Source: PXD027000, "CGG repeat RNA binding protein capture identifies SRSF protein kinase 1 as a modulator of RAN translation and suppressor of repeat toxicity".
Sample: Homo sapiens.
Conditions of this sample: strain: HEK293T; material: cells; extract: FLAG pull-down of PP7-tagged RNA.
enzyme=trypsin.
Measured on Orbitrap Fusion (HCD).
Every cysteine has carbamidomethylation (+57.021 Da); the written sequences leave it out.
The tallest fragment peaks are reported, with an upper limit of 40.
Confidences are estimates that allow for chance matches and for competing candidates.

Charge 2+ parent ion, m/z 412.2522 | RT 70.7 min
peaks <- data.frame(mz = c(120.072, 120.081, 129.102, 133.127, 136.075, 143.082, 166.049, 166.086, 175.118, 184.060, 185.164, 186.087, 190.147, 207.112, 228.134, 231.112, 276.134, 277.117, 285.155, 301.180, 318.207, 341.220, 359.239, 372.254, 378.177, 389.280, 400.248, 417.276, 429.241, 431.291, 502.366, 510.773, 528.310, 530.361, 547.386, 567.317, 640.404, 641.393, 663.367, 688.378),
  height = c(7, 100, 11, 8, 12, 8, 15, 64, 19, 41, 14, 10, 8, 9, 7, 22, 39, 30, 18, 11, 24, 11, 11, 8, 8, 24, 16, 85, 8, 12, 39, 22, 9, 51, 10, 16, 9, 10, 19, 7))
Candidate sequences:
1. K[Label:2H(4)]GQVIQF (high)
Molecular formula: C38H58[2H]4N10O10 | Calculated monoisotopic mass: 822.4901 Da | Error: -0.4 ppm | Backbone bonds with an ion: 5 of 6
Peaks accounted for: 120.081: imm. F; 166.086: y_1; 186.087: internal-GQ; 190.147: b_2; 228.134: internal-QV; 276.134: y_2-H2O; 277.117: y_2-NH3; 285.155: internal-GQV; 301.180: b_3-NH3; 318.207: b_3; 341.220: internal-QVI; 389.280: a_4; 400.248: b_4-NH3; 417.276: b_4; 502.366: a_5; 530.361: b_5; 640.404: b_6-H2O; 641.393: b_6-NH3